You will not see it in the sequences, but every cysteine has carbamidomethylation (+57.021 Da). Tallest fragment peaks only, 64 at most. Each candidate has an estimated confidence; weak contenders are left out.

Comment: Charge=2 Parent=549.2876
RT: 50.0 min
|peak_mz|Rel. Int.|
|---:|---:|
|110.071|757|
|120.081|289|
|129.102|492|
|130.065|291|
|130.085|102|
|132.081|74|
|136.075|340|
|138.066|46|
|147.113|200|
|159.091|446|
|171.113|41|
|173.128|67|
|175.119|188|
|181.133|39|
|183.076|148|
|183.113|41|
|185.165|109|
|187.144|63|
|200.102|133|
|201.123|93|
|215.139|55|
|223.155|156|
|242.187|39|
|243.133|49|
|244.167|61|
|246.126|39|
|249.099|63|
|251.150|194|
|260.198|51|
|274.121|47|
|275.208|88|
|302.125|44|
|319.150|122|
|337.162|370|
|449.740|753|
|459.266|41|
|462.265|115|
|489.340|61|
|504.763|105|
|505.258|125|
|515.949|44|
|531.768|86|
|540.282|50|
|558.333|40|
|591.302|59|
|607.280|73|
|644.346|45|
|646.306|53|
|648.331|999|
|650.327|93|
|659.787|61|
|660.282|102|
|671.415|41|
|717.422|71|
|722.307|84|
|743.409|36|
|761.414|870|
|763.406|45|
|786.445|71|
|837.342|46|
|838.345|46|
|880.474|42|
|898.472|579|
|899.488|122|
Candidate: AQHLGESTVR, high
Error: -1.7 ppm | Explained intensity: 58% | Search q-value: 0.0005 | Specificity: one end was not made by the enzyme
Assigned peaks: imm(H) = 110.071, int(LG) = 171.113, int(TV-CO) = 173.128, y1 = 175.119, b2-NH3 = 183.076, int(TV-H2O) = 183.113, b2 = 200.102, int(TV) = 201.123, int(HL-CO) = 223.155, int(HL) = 251.150, b3-H2O = 319.150, b3 = 337.162, y8²⁺ = 449.740, y4 = 462.265, y9-H2O²⁺ = 504.763, y9-NH3²⁺ = 505.258, prec-H2O²⁺ = 540.282, y6 = 648.331, y7-H2O = 743.409, y7 = 761.414, y8 = 898.472

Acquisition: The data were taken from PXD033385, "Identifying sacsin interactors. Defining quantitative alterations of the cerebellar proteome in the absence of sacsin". The study covers Homo sapiens and Mus musculus. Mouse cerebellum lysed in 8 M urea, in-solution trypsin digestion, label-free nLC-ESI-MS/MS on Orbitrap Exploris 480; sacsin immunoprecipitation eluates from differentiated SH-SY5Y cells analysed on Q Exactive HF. The sample: strain: C57BL/6; material: cerebellum; genotype: Sacs knockout; extract: whole tissue lysate (8 M urea); method: Orbitrap Exploris 480. Digestion of the proteins employed trypsin. Fragment ions were generated by HCD.